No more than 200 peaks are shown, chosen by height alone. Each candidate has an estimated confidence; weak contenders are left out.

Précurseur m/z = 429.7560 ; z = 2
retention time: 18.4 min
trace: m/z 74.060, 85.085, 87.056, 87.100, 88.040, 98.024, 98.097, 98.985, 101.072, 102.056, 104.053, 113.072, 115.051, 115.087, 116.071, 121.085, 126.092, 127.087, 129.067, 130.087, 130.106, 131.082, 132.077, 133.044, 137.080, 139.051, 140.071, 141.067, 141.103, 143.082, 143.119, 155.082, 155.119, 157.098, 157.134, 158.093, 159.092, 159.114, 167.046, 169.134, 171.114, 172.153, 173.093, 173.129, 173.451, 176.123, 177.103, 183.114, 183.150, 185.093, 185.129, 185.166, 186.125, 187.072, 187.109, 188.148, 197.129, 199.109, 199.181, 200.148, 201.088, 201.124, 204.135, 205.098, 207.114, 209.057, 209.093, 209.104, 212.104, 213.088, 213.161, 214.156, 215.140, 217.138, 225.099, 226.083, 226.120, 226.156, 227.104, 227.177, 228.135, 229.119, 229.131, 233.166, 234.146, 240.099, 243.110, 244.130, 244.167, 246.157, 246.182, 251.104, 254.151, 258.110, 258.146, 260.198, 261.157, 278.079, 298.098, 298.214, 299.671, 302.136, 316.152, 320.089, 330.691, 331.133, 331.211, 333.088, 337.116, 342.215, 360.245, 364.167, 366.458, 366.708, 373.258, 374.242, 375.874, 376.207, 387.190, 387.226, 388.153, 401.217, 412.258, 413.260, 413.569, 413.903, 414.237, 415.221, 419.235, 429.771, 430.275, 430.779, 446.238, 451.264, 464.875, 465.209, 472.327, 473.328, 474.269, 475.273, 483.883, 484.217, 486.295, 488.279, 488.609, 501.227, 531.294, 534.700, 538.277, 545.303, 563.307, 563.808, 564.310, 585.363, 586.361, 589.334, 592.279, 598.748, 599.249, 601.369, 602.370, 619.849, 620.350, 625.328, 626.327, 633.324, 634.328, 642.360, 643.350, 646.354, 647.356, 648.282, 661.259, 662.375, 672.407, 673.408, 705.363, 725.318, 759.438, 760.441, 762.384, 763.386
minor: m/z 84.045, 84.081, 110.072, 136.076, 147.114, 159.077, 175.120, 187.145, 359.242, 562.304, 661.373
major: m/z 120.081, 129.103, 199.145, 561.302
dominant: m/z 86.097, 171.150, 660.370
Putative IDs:
1. VVVSDLAR | 99%
PTMs: none
Calculated mass: 857.4971 Da
Explained intensity: 47%
Backbone bonds with an ion: 7 of 7
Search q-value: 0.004
Observed mass: 857.497 Da
Stretches of unproven order: none
Fragment ions: y(1) (175.120), y(2) (246.157), y(3) (359.242), y(4) (474.269), y(5) (561.302), y(6) (660.370), y(6)(2+) (330.691), y(7) (759.438), b(2) (199.145), b(3) (298.214), y(1)-17 (158.093), y(2)-17 (229.131), y(3)-17 (342.215), y(6)-18 (642.360), y(6)-17 (643.350), a(2) (171.150), int(LA-28) (157.134), int(VS-28) (159.114), int(LA) (185.129), int(VS) (187.109), int(DL-28) (201.124), int(DL) (229.119), int(VSD) (302.136), int(SDL) (316.152), int(SDLA) (387.190), int(VSDL) (415.221), Imm-L/I (86.097), Imm-D (88.040), Imm-L/I M+1 (87.100), a(2) M+1 (172.153), y(1) M+1 (176.123), b(2) M+1 (200.148), y(3) M+1 (360.245), y(4) M+1 (475.273), y(5) M+1 (562.304), y(5) M+2 (563.307), y(5) M+3 (564.310), y(6) M+1 (661.373), y(6) M+2 (662.375), y(7) M+1 (760.441)

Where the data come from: Sample conditions: organism: mouse cecal microbiota; treatment: 100% U-13C glucose labelling; medium: deoxygenated M9 medium with 0.3 g/L sodium thioglycolate; setting: anaerobic incubation. Cleavage enzyme: trypsin. Instrument: Orbitrap Fusion Lumos; fragmentation: HCD.